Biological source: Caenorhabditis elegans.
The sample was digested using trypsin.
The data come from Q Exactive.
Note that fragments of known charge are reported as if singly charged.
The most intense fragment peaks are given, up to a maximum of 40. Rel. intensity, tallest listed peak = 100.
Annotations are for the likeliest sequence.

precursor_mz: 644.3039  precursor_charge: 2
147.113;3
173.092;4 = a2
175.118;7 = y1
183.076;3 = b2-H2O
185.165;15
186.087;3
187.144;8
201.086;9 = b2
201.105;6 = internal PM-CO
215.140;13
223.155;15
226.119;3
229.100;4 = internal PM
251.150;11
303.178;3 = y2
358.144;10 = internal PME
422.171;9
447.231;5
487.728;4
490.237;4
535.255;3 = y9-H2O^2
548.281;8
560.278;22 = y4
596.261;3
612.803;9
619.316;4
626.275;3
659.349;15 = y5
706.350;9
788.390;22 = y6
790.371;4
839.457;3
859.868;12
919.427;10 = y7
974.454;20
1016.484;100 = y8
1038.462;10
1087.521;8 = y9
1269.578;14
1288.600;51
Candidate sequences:
1. EAAPMEVQEQR [99%]
PTMs: none; Elemental formula: C52H86N16O20S; Error: +0.6 ppm; Share of listed intensity explained: 48%; Bonds covered: 8 of 10; Species: Caenorhabditis elegans; Observed mass: 1286.593 Da